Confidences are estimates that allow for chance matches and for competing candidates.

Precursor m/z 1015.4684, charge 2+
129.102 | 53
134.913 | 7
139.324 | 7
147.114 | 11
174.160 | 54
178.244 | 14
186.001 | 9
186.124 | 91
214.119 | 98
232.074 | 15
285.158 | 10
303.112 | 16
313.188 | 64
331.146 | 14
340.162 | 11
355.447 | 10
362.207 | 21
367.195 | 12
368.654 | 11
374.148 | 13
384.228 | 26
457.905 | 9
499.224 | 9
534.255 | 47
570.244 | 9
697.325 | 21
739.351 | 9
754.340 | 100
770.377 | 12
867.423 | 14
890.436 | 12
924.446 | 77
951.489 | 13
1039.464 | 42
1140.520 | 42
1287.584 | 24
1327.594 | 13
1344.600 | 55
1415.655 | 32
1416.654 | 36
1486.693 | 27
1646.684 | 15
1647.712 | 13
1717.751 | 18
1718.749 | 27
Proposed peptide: NVVAC[Carbamidomethyl]AAGFTDGLGYGDNTK
Confidence: near certain
Intensity explained: 82% | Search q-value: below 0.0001 | Protein: Probable glycerol-3-phosphate dehydrogenase 2 (gpdh-2, P34517) | Stretches of unproven order: N1-V2, G16-D17, N18-T19
Ion assignments: 129.102 y1-H2O; 147.114 y1; 186.124 a2; 214.119 b2; 232.074 int AC[Carbamidomethyl]; 303.112 int AC[Carbamidomethyl]A; 313.188 b3; 331.146 int VAC[Carbamidomethyl]; 362.207 y3; 367.195 b4-NH3; 384.228 b4; 534.255 y5; 697.325 y6; 754.340 y7; 867.423 y8; 890.436 b9; 924.446 y9; 1039.464 y10; 1140.520 y11; 1287.584 y12; 1327.594 y13-NH3; 1344.600 y13; 1415.655 y14; 1416.654 y14 13C; 1486.693 y15; 1646.684 y16; 1717.751 y17; 1718.749 y17 13C

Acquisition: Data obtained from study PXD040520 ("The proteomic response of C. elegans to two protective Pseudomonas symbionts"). Sample source (organism): Caenorhabditis elegans. The peptides result from digestion with trypsin. Setup: Orbitrap Fusion Lumos, HCD.